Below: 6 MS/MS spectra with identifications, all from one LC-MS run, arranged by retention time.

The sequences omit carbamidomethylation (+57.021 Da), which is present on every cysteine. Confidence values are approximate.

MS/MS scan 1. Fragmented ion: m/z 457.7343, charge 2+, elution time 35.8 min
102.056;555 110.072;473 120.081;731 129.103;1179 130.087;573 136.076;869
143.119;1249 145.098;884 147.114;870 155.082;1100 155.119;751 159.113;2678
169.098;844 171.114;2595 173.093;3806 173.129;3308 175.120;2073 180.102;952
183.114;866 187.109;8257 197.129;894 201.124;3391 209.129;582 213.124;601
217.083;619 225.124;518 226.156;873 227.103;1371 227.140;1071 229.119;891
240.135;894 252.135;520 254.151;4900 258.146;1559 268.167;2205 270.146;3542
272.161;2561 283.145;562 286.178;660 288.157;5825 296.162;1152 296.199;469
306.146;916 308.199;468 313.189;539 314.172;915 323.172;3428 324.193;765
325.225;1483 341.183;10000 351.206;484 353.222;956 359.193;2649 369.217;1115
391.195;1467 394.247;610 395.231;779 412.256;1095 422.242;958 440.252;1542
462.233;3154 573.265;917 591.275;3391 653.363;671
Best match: (pyro)-QLVEASER
Probability correct: 90%
Share of listed intensity explained: 13%; Neutral mass: 913.454 Da
Fragment ions:
imm. E: 102.056
y1: 175.120
a2: 197.129
b2: 225.124
a3: 296.199
b3: 324.193
y3: 391.195
y4: 462.233
y5-H2O: 573.265
y5: 591.275

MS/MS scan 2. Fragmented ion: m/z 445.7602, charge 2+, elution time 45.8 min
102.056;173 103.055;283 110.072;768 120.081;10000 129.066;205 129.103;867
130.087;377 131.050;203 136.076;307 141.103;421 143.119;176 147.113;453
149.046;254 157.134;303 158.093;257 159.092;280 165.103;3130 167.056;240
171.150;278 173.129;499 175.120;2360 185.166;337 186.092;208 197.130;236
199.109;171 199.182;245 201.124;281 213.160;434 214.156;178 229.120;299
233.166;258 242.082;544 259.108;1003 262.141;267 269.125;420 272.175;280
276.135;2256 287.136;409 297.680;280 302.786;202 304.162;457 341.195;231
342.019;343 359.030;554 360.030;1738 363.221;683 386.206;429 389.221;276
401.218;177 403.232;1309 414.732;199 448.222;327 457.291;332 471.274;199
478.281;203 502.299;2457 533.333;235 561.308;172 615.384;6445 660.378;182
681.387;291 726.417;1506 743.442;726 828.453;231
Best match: FQLVVER
Probability correct: 99%
Share of listed intensity explained: 64%; Neutral mass: 889.506 Da
Fragment ions:
imm. E: 102.056
imm. F: 120.081
y1-NH3: 158.093
y1: 175.120
internal LV-CO: 185.166
internal VE-CO: 201.124
internal LV: 213.160
internal VE: 229.120
b2-NH3: 259.108
b2: 276.135
y2-NH3: 287.136
y2: 304.162
y6-H2O++: 363.221
y3-NH3: 386.206
b3: 389.221
y3: 403.232
y4: 502.299
y5: 615.384
y6-NH3: 726.417
y6: 743.442

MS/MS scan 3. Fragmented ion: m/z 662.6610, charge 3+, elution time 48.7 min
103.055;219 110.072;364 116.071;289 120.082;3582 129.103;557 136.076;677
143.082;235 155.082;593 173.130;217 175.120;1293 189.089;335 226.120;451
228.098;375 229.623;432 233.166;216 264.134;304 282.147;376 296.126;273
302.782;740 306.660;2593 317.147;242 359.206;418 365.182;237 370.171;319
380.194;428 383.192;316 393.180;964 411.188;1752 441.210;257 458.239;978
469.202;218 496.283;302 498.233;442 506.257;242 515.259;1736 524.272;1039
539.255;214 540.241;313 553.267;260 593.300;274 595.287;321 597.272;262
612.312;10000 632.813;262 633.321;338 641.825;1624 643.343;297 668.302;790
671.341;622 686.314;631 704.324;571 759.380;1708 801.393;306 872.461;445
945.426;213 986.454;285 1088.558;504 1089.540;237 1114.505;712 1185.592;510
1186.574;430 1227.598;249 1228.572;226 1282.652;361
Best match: STGASTAGAPPSELFPGPGER
Probability correct: 99%
Share of listed intensity explained: 76%; Neutral mass: 1984.961 Da
Fragment ions:
imm. F: 120.082
internal PG: 155.082
y1: 175.120
b2: 189.089
internal GAP: 226.120
b3-H2O: 228.098
y4++: 229.623
internal PPS-H2O: 264.134
internal PPS: 282.147
y6++: 306.660
b4: 317.147
y7++: 380.194
internal PPSE: 411.188
y4-NH3: 441.210
y4: 458.239
y5-NH3: 498.233
y5: 515.259
internal PPSEL: 524.272
y11++: 593.300
y6-NH3: 595.287
y6: 612.312
y12-H2O++: 632.813
y12-NH3++: 633.321
y12++: 641.825
internal PPSELF: 671.341
b9-H2O: 686.314
b9: 704.324
y7: 759.380
y8: 872.461
b13: 1114.505
y11: 1185.592
b14: 1227.598
y12: 1282.652

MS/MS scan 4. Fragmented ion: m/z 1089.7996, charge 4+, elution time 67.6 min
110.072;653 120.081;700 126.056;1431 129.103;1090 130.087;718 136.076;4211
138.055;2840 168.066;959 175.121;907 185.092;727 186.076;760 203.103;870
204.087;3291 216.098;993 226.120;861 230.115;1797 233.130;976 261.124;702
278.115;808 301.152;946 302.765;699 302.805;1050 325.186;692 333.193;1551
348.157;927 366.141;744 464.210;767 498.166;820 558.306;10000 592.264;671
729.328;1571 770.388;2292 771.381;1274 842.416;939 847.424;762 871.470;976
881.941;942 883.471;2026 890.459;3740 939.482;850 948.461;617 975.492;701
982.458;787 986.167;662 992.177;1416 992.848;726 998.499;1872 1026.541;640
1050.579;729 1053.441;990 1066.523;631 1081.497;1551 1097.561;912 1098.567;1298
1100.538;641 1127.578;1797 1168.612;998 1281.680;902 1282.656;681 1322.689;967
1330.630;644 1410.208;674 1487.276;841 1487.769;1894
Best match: TTYNSSSQITQATPYATTQILHSNSIHELAVDLPDPQWK
Probability correct: 90%
Share of listed intensity explained: 41%; Neutral mass: 4355.169 Da
Fragment ions:
imm. H: 110.072
y1-H2O: 129.103
y1-NH3: 130.087
imm. Y: 136.076
b2-H2O: 185.092
b2: 203.103
internal TQA: 301.152
y2: 333.193
b3-H2O: 348.157
y4: 558.306
y6: 770.388
y7: 883.471
b9: 982.458
y8: 998.499
y9: 1097.561
y10: 1168.612
y11: 1281.680
y26++: 1487.276
y26++ isotope: 1487.769

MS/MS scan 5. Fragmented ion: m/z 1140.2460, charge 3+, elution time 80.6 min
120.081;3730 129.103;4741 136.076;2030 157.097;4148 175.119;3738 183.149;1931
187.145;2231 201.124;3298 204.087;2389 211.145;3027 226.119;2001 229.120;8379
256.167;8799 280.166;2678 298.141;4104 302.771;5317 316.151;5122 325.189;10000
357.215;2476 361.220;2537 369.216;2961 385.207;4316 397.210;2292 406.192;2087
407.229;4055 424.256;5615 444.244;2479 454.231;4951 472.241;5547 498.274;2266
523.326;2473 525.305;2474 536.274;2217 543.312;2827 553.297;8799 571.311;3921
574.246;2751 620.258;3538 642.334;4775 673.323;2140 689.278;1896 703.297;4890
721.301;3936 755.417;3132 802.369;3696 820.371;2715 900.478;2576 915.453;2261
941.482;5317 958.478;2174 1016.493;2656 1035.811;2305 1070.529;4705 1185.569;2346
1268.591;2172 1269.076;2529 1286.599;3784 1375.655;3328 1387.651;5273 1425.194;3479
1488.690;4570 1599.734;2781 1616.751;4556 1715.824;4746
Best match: GVVESVVTIEDDFITVVQTTTDEGELGSHSVR
Probability correct: 90%
Share of listed intensity explained: 57%; Neutral mass: 3417.716 Da
Fragment ions:
imm. F: 120.081
a2: 129.103
b2: 157.097
y1: 175.119
internal VT: 201.124
internal VE: 229.120
b3: 256.167
internal VES-H2O: 298.141
internal VES: 316.151
a4: 357.215
y3: 361.220
b4: 385.207
a5: 444.244
b5-H2O: 454.231
b5: 472.241
y4: 498.274
a6: 543.312
b6-H2O: 553.297
b6: 571.311
y6: 642.334
y7: 755.417
y9: 941.482
y18++: 958.478
y10: 1070.529
y12-H2O: 1268.591
y12: 1286.599
y13: 1387.651
y14: 1488.690
y15-NH3: 1599.734
y15: 1616.751
y16: 1715.824

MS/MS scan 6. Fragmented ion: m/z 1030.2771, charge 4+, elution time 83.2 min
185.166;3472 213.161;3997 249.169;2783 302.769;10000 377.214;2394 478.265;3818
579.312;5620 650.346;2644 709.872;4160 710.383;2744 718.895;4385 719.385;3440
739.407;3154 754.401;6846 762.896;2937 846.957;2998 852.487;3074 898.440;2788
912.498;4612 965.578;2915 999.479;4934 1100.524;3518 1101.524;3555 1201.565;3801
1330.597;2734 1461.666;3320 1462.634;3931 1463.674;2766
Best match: LVGEGPSVLLSAETTATTLLADMATTIMETTTTM(ox)ATTTTR
Probability correct: 90%
Share of listed intensity explained: 52%; Neutral mass: 4117.079 Da
Fragment ions:
a2: 185.166
b2: 213.161
y3: 377.214
y4: 478.265
y5: 579.312
y6: 650.346
b8: 739.407
b9: 852.487
y8: 898.440
b10: 965.578
y9: 999.479
y10: 1100.524
y10 isotope: 1101.524
y11: 1201.565
y12: 1330.597
y13: 1461.666

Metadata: Species in the dataset: Mus musculus and Rattus norvegicus. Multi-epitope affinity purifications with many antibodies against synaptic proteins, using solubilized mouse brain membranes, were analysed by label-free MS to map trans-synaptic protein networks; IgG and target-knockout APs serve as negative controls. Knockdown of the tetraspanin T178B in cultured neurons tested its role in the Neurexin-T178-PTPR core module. Brain or neuron membrane fractions solubilized in CL-91, affinity-purified, run briefly on SDS-PAGE, lanes cut in two sections, in-gel trypsin digest; nanoLC C18, acetic acid/acetonitrile gradient, Orbitrap Elite (CID top10) or Q Exactive HF-X (HCD top25), positive mode. The digestion used trypsin. The method of fragmentation was HCD.